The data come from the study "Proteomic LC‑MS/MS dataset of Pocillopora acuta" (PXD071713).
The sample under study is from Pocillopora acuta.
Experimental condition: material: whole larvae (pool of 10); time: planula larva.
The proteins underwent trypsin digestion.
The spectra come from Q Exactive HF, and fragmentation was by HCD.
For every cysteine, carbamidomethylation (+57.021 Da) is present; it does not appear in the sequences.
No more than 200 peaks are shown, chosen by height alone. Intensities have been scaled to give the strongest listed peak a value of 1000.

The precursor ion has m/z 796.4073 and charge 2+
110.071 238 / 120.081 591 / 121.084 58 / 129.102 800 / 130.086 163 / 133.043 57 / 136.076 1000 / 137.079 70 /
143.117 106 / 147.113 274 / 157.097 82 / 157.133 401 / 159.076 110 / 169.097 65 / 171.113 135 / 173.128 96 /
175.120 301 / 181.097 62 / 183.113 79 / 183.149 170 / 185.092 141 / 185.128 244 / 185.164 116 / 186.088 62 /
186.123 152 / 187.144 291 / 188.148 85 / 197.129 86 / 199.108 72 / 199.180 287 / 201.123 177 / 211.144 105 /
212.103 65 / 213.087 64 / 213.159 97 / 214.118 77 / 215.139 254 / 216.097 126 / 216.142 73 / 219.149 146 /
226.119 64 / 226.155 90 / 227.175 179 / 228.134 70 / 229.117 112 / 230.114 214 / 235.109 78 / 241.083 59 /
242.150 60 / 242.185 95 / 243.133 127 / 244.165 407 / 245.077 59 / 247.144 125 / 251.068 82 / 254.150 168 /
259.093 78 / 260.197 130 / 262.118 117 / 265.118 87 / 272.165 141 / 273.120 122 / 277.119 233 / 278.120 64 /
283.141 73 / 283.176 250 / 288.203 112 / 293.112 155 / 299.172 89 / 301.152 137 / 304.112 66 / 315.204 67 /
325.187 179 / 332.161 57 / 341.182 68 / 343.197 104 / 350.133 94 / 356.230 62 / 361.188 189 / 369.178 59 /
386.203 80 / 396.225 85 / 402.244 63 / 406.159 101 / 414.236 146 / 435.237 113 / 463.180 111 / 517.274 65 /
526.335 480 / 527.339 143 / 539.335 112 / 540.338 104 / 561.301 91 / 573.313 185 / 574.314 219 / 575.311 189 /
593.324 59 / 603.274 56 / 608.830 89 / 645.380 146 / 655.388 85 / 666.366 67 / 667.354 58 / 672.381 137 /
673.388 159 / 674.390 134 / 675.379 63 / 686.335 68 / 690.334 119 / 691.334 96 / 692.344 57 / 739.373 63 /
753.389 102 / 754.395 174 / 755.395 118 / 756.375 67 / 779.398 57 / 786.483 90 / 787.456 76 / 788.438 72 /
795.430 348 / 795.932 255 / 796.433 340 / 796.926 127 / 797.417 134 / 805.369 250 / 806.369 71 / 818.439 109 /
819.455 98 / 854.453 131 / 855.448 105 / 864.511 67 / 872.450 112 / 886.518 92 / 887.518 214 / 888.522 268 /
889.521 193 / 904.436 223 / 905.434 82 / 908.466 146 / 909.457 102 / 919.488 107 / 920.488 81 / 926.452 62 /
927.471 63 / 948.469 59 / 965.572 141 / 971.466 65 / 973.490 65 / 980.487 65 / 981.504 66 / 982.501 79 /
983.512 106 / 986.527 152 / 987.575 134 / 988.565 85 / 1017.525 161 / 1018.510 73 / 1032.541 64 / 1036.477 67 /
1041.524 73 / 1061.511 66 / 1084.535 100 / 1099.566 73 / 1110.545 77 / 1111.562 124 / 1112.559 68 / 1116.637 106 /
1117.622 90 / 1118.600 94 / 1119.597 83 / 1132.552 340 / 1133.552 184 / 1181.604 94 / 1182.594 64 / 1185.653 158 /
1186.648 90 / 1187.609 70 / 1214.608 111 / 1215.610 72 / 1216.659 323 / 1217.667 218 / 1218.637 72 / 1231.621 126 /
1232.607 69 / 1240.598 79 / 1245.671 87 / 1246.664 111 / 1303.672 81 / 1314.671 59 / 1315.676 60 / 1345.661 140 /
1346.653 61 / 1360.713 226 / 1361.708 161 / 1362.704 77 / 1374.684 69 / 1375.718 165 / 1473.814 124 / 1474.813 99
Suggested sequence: VFNVDLVDESGEIR
Probability: 0.90
Modified residues: none
Elemental formula: C69H110N18O25
Calculated mass: 1590.7890 Da
Error: +7.0 ppm
Cleavages seen: 9 of 13
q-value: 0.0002
Precursor neutral mass: 1590.800 Da
Order not shown by the fragments: V1-F2, D8-E9, S10-E12
Identified fragments: 175.120 [y1], 288.203 [y2], 561.301 [y5], 805.369 [y7], 904.436 [y8], 1017.525 [y9], 1132.552 [y10], 1231.621 [y11], 1345.661 [y12], 247.144 [b2], 361.188 [b3], 219.149 [a2], 120.081 [F immonium], 121.084 [F immonium 13C], 806.369 [y7 13C], 905.434 [y8 13C], 1133.552 [y10 13C], 1346.653 [y12 13C]